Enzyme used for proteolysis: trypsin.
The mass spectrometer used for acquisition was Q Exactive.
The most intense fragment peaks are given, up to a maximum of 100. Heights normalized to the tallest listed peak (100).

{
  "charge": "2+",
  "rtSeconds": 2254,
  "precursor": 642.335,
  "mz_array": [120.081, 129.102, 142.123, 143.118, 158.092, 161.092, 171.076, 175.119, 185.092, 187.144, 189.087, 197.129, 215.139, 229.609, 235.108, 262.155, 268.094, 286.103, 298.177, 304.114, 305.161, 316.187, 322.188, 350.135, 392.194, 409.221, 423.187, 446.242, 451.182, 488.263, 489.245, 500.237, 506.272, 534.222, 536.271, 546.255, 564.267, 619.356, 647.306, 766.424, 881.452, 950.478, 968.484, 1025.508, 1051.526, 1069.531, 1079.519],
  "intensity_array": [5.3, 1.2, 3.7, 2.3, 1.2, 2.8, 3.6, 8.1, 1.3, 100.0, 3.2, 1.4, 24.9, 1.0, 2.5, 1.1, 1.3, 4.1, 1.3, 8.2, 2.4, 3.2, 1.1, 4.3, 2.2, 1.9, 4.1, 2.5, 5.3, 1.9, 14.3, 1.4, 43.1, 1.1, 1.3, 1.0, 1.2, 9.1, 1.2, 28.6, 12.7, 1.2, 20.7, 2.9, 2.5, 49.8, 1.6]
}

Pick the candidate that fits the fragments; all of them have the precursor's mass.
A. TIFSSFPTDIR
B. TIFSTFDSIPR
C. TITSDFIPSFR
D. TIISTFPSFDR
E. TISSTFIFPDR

Selected: C, TITSDFIPSFR.

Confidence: near certain
Annotation:
175.119,y1
322.188,y2
409.221,y3
506.272,y4
619.356,y5
766.424,y6
881.452,y7
968.484,y8
1069.531,y9
215.139,b2
316.187,b3
158.092,y1-NH3
305.161,y2-NH3
392.194,y3-NH3
488.263,y4-H2O
489.245,y4-NH3
950.478,y8-H2O
1051.526,y9-H2O
197.129,b2-H2O
298.177,b3-H2O
500.237,b5-H2O
647.306,b6-H2O
187.144,a2
161.092,internal TS-CO
171.076,internal TS-H2O
185.092,internal PS
189.087,internal TS
235.108,internal SF
286.103,internal TSD-H2O
304.114,internal TSD
350.135,internal SDF
451.182,internal TSDF
120.081,imm. F